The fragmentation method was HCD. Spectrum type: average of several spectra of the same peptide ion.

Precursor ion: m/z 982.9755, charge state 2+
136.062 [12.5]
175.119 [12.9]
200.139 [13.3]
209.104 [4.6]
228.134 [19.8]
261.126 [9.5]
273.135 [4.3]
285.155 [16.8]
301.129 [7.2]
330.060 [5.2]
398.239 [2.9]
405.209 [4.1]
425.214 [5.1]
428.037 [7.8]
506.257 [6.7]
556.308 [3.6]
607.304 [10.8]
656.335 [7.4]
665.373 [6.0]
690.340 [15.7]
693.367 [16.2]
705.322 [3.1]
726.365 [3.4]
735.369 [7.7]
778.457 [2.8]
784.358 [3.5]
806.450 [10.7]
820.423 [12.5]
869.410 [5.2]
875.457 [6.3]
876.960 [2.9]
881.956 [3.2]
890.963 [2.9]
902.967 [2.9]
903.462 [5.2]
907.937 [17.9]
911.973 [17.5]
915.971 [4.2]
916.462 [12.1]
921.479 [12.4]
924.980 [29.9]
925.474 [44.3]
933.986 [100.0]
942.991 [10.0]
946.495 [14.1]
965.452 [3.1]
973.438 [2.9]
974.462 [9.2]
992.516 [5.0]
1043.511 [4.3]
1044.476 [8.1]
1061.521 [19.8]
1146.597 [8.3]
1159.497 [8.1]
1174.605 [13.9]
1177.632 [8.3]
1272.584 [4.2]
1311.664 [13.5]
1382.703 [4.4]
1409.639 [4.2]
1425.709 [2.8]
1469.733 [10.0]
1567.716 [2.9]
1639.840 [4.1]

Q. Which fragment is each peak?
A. 175.119 (y1+ +R) | 405.209 (y3+ +TE) | 506.257 (y4+ +T) | 607.304 (y5+ +T) | 973.438 (y8+ +GKT[Phospho]) | 1044.476 (y9+ +A) | 1159.497 (y10+ +D) | 1272.584 (y11+ +I) | 1409.639 (y12+ +H) | 705.322 (y12++) | 1567.716 (y14+ +SA) | 784.358 (y14++) | 869.410 (y16++ +GI) | 228.134 (b2+ +NI) | 285.155 (b3+ +G) | 398.239 (b4+ +I) | 556.308 (b6+ +SA) | 693.367 (b7+ +H) | 806.450 (b8+ +I) | 921.479 (b9+ +D) | 992.516 (b10+ +A) | 1177.632 (b12+ +GK) | 690.340 (y6-H3PO4+) | 875.457 (y8-H3PO4+) | 946.495 (y9-H3PO4+) | 1061.521 (y10-H3PO4+) | 1174.605 (y11-H3PO4+) | 1311.664 (y12-H3PO4+) | 656.335 (y12-H3PO4++) | 1382.703 (y13-H3PO4+) | 1469.733 (y14-H3PO4+) | 735.369 (y14-H3PO4++) | 1639.840 (y16-H3PO4+) | 820.423 (y16-H3PO4++) | 876.960 (y17-H3PO4++) | 903.462 (b9-H2O+) | 200.139 (a2+) | 665.373 (a7+) | 778.457 (a8+) | 933.986 (precursor-H3PO4++) | 974.462 (precursor-NH3++) | 209.104 (AH internal)

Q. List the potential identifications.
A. NIGISAHIDAGKT[Phospho]TTTER
Est. probability: 85%
Could also be: NIGISAHIDAGKTT[Phospho]TTER [15%]
The site of the modification is ambiguous.

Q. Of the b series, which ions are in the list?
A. b2, b3, b4, b6, b7, b8, b9, b10 and b12.